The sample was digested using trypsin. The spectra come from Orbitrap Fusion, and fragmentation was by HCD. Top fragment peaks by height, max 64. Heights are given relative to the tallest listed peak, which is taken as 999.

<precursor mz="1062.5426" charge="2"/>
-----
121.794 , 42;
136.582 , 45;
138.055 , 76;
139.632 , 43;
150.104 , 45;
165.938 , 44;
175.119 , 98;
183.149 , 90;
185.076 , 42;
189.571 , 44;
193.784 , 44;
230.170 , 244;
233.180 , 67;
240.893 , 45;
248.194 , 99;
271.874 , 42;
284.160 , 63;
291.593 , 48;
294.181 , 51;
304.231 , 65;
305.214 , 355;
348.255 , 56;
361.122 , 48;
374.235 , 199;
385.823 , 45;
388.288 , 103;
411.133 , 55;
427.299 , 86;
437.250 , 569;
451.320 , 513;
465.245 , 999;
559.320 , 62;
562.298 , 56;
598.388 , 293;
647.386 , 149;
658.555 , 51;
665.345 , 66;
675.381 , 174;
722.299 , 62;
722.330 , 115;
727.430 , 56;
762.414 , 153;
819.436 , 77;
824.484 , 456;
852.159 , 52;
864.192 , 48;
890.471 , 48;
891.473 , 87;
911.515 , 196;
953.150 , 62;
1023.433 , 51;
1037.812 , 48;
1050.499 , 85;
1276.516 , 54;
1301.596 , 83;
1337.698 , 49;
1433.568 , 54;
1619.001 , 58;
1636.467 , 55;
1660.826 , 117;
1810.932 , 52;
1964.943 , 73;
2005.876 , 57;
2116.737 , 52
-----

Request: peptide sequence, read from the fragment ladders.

The uncharged mass of the precursor at m/z 1062.5426 (2+) is 2123.071 Da.

From a start of water plus a proton (19.018), the y ions read from the C-terminal end:
y1 451.320: +432.302 = K(+304.21)
y2 598.388: +147.068 = F
y3 727.430: +129.042 = E
y4 824.484: +97.054 = P
y5 911.515: +87.031 = S
How far from the last y ion to MH+? 1212.56 = an unassigned stretch

b-ion series, N-terminus onward, starting at 1.007 (a proton):
b1 465.245: +464.238 = C(+57.02) with the terminal +304.21
b2 562.298: +97.053 = P
b3 675.381: +113.083 = L/I
b4 762.414: +87.033 = S
b5 819.436: +57.022 = G
b6 890.471: +71.035 = A
b7 1050.499: +160.028 = C(+57.02)

From b 1050.499, y 911.515 and the neutral mass: 163.07 = Y

The matching peptide is [TMTpro]-C[Carbamidomethyl]PLSGAC[Carbamidomethyl]YSPEFK[TMTpro]; 2123.068 Da is its calculated mass. The ladders do not distinguish L from I.

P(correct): 99%
Peak annotations: 305.21 = whole tag, 411.13 = int(C[Carbamidomethyl]YS), 437.25 = a1, 451.32 = y1, 465.25 = b1, 562.30 = b2, 598.39 = y2, 647.39 = a3, 675.38 = b3, 727.43 = y3, 762.41 = b4, 819.44 = b5, 824.48 = y4, 890.47 = b6, 911.52 = y5, 1050.50 = b7